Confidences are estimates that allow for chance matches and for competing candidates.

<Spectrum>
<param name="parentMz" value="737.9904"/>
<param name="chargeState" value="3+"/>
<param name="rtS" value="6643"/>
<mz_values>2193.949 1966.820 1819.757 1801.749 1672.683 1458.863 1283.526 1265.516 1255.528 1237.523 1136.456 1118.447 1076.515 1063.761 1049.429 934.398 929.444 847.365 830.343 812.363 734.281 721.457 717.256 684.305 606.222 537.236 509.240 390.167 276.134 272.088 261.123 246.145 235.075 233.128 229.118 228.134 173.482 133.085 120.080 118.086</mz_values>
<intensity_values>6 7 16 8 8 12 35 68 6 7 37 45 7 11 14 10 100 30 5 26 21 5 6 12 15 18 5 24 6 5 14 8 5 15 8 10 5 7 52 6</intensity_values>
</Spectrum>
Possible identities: {"SM[+15.9949]QNEQLSDSFPYEFFQV": "99%"}
Mods: oxidation on M2
Theoretical neutral mass: 2210.9467 Da
Protein: Proto-oncogene c-Rel (REL, Q04864)
Organism: Homo sapiens
Residues the ladder does not order: S1-M2, Q3-E5, P12-E14
Peak assignments: y7 929.444 | b11-H2O 1265.516 | immonium F 120.080 | b10-H2O 1118.447 | b10 1136.456 | b11 1283.526 | b7 847.365 | int PYEFFQ 812.363 | int PYE 390.167 | b6 734.281 | int FPYE 537.236 | b15 1819.757 | int PY-CO 233.128 | b5 606.222 | int PY 261.123 | b9 1049.429 | int PYEFF 684.305 | y2-H2O 228.134 | b8 934.398 | y2 246.145 | b14 1672.683 | b15-H2O 1801.749 | y2-NH3 229.118 | b16 1966.820 | y8 1076.515 | y1 118.086 | int FQ 276.134 | a11 1255.528 | b6-NH3 717.256 | b7-NH3 830.343 | b2 235.075

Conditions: Taxonomy: Homo sapiens. The study characterises the HLA class I immunopeptidome of an Ewing sarcoma cell line expressing HLA-A*02:01 to find presented epitopes of the tumour-associated antigen LOXHD1. Cells were analysed before and after interferon gamma exposure, and the eluted peptides were fractionated into pools before LC-MS. Protease: none. Instrument of acquisition: Orbitrap Fusion.